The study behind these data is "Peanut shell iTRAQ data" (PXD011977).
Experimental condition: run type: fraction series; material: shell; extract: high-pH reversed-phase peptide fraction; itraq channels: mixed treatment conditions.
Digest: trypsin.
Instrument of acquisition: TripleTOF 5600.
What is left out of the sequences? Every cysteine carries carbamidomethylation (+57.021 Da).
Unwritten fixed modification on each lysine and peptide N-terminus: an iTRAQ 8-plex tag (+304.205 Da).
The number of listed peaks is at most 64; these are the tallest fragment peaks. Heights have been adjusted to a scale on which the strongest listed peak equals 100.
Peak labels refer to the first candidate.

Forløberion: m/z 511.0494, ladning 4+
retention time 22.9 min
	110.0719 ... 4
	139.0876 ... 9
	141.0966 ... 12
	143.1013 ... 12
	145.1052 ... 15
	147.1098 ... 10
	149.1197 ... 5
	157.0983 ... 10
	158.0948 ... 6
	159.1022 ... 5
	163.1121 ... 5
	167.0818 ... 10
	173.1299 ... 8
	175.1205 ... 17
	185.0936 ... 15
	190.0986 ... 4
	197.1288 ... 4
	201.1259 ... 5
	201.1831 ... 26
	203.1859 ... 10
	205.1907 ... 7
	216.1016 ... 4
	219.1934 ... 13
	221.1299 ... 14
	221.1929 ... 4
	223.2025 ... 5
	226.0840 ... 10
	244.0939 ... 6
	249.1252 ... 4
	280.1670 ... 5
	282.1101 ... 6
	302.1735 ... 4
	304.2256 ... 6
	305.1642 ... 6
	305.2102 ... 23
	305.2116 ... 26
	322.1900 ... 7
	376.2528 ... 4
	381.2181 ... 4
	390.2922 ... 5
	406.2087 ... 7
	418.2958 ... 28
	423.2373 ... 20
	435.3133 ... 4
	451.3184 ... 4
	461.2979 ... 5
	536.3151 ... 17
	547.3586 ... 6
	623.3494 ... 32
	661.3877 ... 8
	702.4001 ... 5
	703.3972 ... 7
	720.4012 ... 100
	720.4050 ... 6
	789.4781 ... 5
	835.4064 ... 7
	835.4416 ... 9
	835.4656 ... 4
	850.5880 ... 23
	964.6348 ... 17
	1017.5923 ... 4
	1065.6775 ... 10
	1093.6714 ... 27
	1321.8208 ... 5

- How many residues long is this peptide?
  The peptide has 12 residues.

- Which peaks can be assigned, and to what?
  {"y1": 175.1205, "y2": 322.1900, "y3": 423.2373, "y4": 536.3151, "y5": 623.3494, "y6": 720.4050, "y7": 835.4416, "b1": 418.2958, "b2": 850.5880, "b3": 964.6348, "b4": 1093.6714, "b6++": 661.3877, "y1-NH3": 158.0948, "y2-NH3": 305.1642, "y3-NH3": 406.2087, "y6-H2O": 702.4001, "int KNEI": 789.4781, "tag ion": 305.2116}

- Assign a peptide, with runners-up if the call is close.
  1) IKNEIDPSLTFR	99%

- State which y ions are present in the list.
  y1, y2, y3, y4, y5, y6 and y7.